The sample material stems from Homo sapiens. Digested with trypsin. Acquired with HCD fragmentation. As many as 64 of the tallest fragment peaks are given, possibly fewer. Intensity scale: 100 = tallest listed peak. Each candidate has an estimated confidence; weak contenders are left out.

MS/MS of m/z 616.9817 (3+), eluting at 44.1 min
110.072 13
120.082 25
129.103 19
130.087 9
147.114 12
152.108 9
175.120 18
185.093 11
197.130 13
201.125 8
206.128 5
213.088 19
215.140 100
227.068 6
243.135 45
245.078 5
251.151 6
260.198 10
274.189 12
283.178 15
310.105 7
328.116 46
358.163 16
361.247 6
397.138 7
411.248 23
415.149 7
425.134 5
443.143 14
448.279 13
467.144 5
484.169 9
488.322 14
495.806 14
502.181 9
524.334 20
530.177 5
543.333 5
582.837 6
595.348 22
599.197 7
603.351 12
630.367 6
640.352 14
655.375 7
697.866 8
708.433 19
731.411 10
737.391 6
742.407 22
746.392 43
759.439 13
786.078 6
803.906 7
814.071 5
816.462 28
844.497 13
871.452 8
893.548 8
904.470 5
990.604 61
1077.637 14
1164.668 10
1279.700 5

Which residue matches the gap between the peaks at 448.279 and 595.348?
Gap: 147.069 | Match: phenylalanine (F) | Residue mass: 147.068

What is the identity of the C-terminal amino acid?
It is lysine (K).

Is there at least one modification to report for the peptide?
No reportable modification.

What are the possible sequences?
LEDPDDSSPGKIFSTLK - 99%

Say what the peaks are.
147.114  y1
260.198  y2
361.247  y3
448.279  y4
595.348  y5
708.433  y6
893.548  y8
990.604  y9
495.806  y9++
1077.637  y10
1164.668  y11
582.837  y11++
1279.700  y12
640.352  y12++
697.866  y13++
746.392  y14++
803.906  y15++
243.135  b2
358.163  b3
129.103  y1-H2O
130.087  y1-NH3
737.391  y14-H2O++
215.140  a2
185.093  internal SP
213.088  internal DP
227.068  internal ED-H2O
245.078  internal ED
283.178  internal PGK
328.116  internal DPD
415.149  internal PDDS
443.143  internal DPDD
502.181  internal PDDSS
543.333  internal PGKIF
630.367  internal PGKIFS
120.082  Imm-F